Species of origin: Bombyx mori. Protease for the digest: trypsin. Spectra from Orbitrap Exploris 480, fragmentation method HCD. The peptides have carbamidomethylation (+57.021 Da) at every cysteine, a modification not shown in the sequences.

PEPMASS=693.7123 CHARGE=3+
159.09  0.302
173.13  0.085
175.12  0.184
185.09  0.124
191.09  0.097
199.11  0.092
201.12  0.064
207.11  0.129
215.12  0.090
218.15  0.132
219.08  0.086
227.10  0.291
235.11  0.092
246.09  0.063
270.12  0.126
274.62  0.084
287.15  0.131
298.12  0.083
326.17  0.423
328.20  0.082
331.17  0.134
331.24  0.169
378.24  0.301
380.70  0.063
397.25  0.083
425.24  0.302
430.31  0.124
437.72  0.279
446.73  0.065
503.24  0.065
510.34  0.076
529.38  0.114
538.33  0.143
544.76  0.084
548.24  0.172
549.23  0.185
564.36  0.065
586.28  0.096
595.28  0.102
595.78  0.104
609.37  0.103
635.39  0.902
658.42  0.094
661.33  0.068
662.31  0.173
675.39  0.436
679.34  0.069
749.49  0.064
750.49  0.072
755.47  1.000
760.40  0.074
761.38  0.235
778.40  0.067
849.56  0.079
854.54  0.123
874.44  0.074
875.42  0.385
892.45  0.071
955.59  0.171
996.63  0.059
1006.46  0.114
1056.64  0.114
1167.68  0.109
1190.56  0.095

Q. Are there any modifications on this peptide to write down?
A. Modifications to report: none.

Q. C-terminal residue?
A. K = lysine.

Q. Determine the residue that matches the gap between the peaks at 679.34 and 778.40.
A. Gap 99.06: valine (V), residue mass 99.07.

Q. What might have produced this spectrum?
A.
* QWGGHLVNMTTVPEVVLAK	99%

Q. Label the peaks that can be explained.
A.
| m/z | ion |
|---|---|
| 218.15 | y2 |
| 331.24 | y3 |
| 430.31 | y4 |
| 529.38 | y5 |
| 658.42 | y6 |
| 755.47 | y7 |
| 378.24 | y7^2 |
| 854.54 | y8 |
| 955.59 | y9 |
| 1056.64 | y10 |
| 679.34 | b6 |
| 778.40 | b7 |
| 892.45 | b8 |
| 446.73 | b8^2 |
| 201.12 | y2-17 |
| 548.24 | b5-18 |
| 549.23 | b5-17 |
| 274.62 | b5-18^2 |
| 661.33 | b6-18 |
| 662.31 | b6-17 |
| 331.17 | b6-18^2 |
| 760.40 | b7-18 |
| 761.38 | b7-17 |
| 380.70 | b7-18^2 |
| 874.44 | b8-18 |
| 875.42 | b8-17 |
| 437.72 | b8-18^2 |
| 1006.46 | b9-17 |
| 503.24 | b9-18^2 |
| 287.15 | a2 |
| 199.11 | int(PE-28) |
| 227.10 | int(PE) |
| 246.09 | int(NM) |
| 326.17 | int(VPE) |
| 425.24 | int(VPEV) |
| 538.33 | int(PEVVL) |
| 159.09 | imm W |

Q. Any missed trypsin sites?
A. Zero.

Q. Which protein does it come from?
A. S-methyl-5'-thioadenosine phosphorylase (733102, Q1HQ82), residues 185 to 203.

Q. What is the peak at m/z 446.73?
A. The signal at m/z 446.73 corresponds to b8^2, namely the first 8 residues (QWGGHLVN), charge 2+.